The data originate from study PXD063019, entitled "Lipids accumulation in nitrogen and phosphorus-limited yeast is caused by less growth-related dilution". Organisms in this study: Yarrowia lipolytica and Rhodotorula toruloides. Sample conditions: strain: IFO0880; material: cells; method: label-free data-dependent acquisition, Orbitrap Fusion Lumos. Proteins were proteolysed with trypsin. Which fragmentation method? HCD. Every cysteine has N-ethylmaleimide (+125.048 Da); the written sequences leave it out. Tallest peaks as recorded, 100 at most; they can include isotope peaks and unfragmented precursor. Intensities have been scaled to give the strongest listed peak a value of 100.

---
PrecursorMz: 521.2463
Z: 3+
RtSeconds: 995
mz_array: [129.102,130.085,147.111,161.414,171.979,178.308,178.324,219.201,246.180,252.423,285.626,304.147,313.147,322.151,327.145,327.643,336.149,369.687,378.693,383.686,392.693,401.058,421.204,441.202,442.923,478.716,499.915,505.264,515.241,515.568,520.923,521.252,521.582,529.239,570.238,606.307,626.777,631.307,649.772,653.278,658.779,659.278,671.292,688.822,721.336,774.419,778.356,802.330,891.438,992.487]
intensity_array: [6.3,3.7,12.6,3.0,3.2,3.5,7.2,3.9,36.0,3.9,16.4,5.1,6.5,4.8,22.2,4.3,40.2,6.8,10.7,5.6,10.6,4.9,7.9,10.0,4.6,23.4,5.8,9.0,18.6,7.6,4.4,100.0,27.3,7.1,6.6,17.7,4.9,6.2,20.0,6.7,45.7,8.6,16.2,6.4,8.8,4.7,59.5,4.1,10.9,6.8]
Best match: M[+15.9949]RHETLGDTGSDVK
P(correct): 99%
PTMs: oxidation on M1 | Chemical formula: C62H104N20O25S | Intensity explained: 67% | Bonds covered: 9 of 13 | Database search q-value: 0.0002 | From protein: Uncharacterized protein (AAT19DRAFT_15289, A0A2T0A6S9) | Precursor neutral mass: 1560.717 Da
What each peak is: {"147.11": "y1", "246.18": "y2", "505.26": "y5", "606.31": "y6", "721.34": "y7", "778.36": "y8", "891.44": "y9", "992.49": "y10", "441.20": "b3", "570.24": "b4", "285.63": "b4²⁺", "671.29": "b5", "336.15": "b5²⁺", "392.69": "b6²⁺", "421.20": "b7²⁺", "478.72": "b8²⁺", "529.24": "b9²⁺", "658.78": "b12²⁺", "129.10": "y1-H2O", "130.09": "y1-NH3", "653.28": "b5-H2O", "327.15": "b5-H2O²⁺", "383.69": "b6-H2O²⁺", "649.77": "b12-H2O²⁺", "499.92": "prec-CH4SO³⁺", "515.24": "prec-H2O³⁺", "515.57": "prec-NH3³⁺", "327.64": "b5-H2O²⁺ M+1", "659.28": "b12²⁺ M+1"}